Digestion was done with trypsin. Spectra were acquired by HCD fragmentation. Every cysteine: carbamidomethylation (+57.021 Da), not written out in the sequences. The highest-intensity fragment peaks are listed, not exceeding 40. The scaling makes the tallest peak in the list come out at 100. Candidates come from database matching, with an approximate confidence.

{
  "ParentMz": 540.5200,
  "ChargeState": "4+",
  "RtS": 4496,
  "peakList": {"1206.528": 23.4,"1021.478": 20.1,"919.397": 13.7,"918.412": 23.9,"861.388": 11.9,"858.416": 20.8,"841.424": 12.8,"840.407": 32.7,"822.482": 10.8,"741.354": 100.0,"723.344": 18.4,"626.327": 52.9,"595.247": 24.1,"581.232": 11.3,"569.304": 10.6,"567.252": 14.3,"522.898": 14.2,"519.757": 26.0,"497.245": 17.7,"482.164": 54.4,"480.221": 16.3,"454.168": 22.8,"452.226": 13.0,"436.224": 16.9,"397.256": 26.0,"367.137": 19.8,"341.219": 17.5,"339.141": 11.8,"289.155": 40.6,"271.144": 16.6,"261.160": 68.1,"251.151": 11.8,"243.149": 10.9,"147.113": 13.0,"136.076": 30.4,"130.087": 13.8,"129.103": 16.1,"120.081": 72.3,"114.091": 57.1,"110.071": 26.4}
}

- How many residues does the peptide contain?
  The peptide is 19 residues long.

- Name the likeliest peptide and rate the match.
  [Acetyl]-VFFVHEGYQGLVDGGDHIK - 99%

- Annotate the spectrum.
  147.113 -> y1; 397.256 -> y3; 569.304 -> y5; 626.327 -> y6; 741.354 -> y7; 289.155 -> b2; 436.224 -> b3; 858.416 -> b7; 1021.478 -> b8; 129.103 -> y1-H2O; 130.087 -> y1-NH3; 723.344 -> y7-H2O; 271.144 -> b2-H2O; 114.091 -> a1; 261.160 -> a2; 251.151 -> internal HI; 367.137 -> internal GGDH; 110.071 -> imm H; 120.081 -> imm F; 136.076 -> imm Y

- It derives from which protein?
  ATP-dependent 6-phosphofructokinase, muscle type (PFKM, P08237), residues 48 to 66.

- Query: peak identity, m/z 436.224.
  The signal at m/z 436.224 is annotated b3: the first 3 residues (VFF), charge 1+.

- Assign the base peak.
  m/z 741.354 is identified as y7, representing the last 7 residues (DGGDHIK), charge 1+.